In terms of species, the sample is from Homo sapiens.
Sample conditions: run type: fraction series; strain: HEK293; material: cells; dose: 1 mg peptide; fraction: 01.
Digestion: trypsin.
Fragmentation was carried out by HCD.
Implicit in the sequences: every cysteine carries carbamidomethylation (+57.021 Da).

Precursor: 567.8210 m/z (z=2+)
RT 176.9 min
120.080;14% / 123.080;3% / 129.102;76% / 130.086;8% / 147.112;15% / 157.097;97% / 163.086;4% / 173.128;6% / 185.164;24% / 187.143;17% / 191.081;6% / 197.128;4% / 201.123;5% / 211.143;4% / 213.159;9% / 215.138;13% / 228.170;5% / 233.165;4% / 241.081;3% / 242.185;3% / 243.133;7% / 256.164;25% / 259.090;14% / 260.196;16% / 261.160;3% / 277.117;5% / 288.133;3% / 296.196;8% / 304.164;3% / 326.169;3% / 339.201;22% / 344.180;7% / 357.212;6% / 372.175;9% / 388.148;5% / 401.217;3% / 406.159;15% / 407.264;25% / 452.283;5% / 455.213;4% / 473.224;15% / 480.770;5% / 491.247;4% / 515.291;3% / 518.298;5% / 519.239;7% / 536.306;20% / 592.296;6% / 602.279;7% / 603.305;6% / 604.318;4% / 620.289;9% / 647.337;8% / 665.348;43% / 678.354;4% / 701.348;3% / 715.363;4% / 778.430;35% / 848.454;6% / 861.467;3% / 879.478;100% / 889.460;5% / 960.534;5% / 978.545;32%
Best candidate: (+43.01)-LVTLEEFLK
P(correct): 99%
Formula: C53H87N11O16; Monoisotopic mass: 1133.6332 Da; Mass error: -5.1 ppm; From protein: Nucleobindin-2 (NUCB2, P80303); Measured neutral mass: 1133.627 Da
Assigned peaks: 879.48: y7 | 157.10: b1 | 129.10: a1 | 665.35: y5 | 778.43: y6 | 978.55: y8 | 256.16: b2 | 407.26: y3 | 339.20: b3-H2O | 536.31: y4 | 187.14: int(TL-CO) | 260.20: y2 | 473.22: int(TLEE) | 147.11: y1 | 406.16: int(EEF) | 120.08: Imm-F | 259.09: int(EE) | 215.14: int(TL) | 372.18: int(LEE) | 130.09: y1-NH3 | 647.34: y5-H2O | 243.13: int(LE) | 344.18: int(TLE) | 519.24: int(LEEF) | 357.21: b3 | 173.13: int(VT-CO) | 388.15: int(EEF-H2O) | 201.12: int(VT) | 277.12: int(EF) | 452.28: b4-H2O | 960.53: y8-H2O | 518.30: y4-H2O | 480.77: y8-H2O(2+) | 228.17: a2 | 233.17: int(FL-CO) | 197.13: int(TL-H2O) | 261.16: int(FL) | 861.47: y7-H2O | 241.08: int(EE-H2O) | 326.17: int(TLE-H2O) | 242.19: y2-H2O